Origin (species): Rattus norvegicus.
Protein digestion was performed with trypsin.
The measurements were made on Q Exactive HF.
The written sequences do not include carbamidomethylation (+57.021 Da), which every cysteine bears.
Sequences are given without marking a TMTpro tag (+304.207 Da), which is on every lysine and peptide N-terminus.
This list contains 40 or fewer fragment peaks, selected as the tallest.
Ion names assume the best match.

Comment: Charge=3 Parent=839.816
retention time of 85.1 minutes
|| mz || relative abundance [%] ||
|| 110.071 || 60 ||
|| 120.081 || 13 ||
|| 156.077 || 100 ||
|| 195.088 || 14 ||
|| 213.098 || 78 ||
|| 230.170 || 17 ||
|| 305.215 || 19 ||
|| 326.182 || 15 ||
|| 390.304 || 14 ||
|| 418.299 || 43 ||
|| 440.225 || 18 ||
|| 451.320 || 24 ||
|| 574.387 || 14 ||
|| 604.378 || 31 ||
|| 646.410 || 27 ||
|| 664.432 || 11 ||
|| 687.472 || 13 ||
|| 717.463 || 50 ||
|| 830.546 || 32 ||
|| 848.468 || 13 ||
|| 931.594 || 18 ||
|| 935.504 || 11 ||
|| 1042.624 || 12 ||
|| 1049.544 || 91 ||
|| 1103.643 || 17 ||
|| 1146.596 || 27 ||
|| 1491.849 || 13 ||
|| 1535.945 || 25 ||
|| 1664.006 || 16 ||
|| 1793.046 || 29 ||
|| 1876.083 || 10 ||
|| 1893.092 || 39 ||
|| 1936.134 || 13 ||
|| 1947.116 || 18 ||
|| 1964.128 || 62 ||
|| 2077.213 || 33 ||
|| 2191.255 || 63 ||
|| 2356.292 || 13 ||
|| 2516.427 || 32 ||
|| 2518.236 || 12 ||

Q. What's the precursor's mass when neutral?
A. First m/z − 1.00728, then × 3: 2516.426 Da.

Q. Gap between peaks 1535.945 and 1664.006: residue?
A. They sit 128.061 apart, and that matches glutamine (Q) (residue mass 128.059).

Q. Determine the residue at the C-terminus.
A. Histidine (H).

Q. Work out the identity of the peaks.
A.
ion	m/z
y1	156.077
y2	213.098
y3	326.182
y4	440.225
b1	418.299
b2	604.378
b3	717.463
b4	830.546
b5	931.594
b7	1103.643
b8	1535.945
b9	1664.006
b10	1793.046
y2-18	195.088
b11-18	1876.083
b12-18	1947.116
a1	390.304
Imm-H	110.071
tag ion	305.215

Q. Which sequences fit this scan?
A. IWILTGDKQETAINIGH
Certainty: 99%
Next best: -

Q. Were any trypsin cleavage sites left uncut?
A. Uncut after K8; total 1.

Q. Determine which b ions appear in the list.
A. b1, b2, b3, b4, b5, b7, b8, b9 and b10.

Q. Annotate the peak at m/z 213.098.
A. The m/z 213.098 peak is y2, meaning the last 2 residues (GH), charge 1+.

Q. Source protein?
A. Phospholipid-transporting ATPase (Atp8a1, A6JDA0), residues 666 to 682.